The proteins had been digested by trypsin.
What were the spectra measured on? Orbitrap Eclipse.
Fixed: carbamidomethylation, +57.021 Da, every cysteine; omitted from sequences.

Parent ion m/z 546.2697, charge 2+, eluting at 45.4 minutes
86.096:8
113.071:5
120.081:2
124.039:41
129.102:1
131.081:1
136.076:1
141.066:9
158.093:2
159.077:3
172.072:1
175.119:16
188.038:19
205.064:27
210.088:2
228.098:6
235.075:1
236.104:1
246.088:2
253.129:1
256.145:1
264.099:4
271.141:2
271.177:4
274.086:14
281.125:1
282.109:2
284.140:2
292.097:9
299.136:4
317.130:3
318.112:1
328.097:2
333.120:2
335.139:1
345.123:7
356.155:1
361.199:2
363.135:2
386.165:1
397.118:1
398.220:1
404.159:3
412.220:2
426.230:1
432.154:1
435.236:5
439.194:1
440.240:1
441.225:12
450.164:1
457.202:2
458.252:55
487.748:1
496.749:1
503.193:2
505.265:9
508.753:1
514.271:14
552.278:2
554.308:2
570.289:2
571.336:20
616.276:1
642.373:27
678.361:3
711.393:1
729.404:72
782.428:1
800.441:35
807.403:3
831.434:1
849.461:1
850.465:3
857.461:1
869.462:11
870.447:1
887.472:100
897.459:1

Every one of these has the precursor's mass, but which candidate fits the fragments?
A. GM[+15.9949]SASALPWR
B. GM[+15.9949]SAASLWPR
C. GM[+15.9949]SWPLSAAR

Option: A; peptide: GM[+15.9949]SASALPWR.

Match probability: 0.99
Labelled peaks: L/I immonium at 86.096 | int. SA-CO at 131.081 | b2-CH4SO at 141.066 | y1-NH3 at 158.093 | int. SA at 159.077 | y1 at 175.119 | b2 at 205.064 | b3-CH4SO at 228.098 | int. M[+15.9949]S at 235.075 | int. PW-CO at 256.145 | a3 at 264.099 | b3-H2O at 274.086 | int. PW at 284.140 | b3 at 292.097 | b4-CH4SO at 299.136 | a4 at 335.139 | b4-H2O at 345.123 | y2 at 361.199 | b4 at 363.135 | b5-CH4SO at 386.165 | b5-H2O at 432.154 | y8-H2O 2+ at 435.236 | y3-H2O at 440.240 | y3-NH3 at 441.225 | b5 at 450.164 | b6-CH4SO at 457.202 | y3 at 458.252 | b6-H2O at 503.193 | y9-H2O 2+ at 508.753 | parent-CH4SO 2+ at 514.271 | y4-NH3 at 554.308 | b7-CH4SO at 570.289 | y4 at 571.336 | b7-H2O at 616.276 | y5 at 642.373 | y6-H2O at 711.393 | y6 at 729.404 | y7-H2O at 782.428 | y7 at 800.441 | y8-H2O at 869.462 | y8-NH3 at 870.447 | y8 at 887.472